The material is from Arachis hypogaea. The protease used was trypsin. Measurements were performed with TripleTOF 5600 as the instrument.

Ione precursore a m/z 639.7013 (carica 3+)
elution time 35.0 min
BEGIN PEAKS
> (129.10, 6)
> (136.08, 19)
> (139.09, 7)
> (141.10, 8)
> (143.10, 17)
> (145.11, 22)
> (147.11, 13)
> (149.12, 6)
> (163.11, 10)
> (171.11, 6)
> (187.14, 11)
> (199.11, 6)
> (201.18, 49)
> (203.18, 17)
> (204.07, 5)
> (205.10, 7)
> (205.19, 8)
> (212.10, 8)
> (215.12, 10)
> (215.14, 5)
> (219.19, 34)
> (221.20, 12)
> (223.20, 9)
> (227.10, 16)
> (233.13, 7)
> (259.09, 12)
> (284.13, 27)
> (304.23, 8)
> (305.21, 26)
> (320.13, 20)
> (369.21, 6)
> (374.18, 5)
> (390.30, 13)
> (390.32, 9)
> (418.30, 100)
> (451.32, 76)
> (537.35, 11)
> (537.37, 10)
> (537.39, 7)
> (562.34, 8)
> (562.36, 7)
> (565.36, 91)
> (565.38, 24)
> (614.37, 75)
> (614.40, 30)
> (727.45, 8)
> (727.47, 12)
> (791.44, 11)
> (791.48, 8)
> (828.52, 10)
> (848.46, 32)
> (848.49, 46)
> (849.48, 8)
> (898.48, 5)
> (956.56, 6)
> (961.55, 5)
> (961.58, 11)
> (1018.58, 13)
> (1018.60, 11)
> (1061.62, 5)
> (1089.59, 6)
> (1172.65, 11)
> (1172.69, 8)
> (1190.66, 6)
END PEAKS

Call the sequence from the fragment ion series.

A precursor at m/z 639.7013 with charge 3+ means a neutral mass of 1916.082 Da.

y series, C-terminal residue first, counted from water plus a proton (19.018):
y1 451.32: +432.30 = K(+304.21)
y2 614.37: +163.05 = Y
y3 727.47: +113.10 = L/I
y4 828.52: +101.05 = T
y? 956.56: +128.04 = possibly Q, or A + G
The last y ion falls 960.53 short of MH+, which corresponds to a gap (residues unknown)

For the b series, read from the N-terminus and start from a proton (1.007):
b1 418.30: +417.29 = L/I with the terminal +304.21
b2 565.36: +147.06 = F
b? 848.49: +283.13 = possibly P + W
b? 961.58: +113.09 = L/I
b? 1018.60: +57.02 = G

b 1018.60 plus y 828.52 differs from the neutral mass plus two protons by 70.98 = A

Result: [+304.2054]-LF[283.13]LGATLYK[+304.2054], incomplete where a mass is shown. Read L as L or I.

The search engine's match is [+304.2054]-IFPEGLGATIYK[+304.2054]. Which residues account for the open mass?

283.13 = PEG (calculated 283.117)
Peptide mass: 1916.123 Da (calculated).

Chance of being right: 0.99
Interpreted peaks:
imm Y 136.08
internal GL 171.11
internal TI-CO 187.14
internal PE-CO 199.11
internal TI 215.14
internal PE 227.10
internal PEG 284.13
a1 390.30
b1 418.30
y1 451.32
a2 537.37
b2 565.36
y2 614.37
y3 727.47
y4 828.52
b5 848.49
y6 956.56
b6 961.58
b7 1018.60
b9-H2O 1172.65
b9 1190.66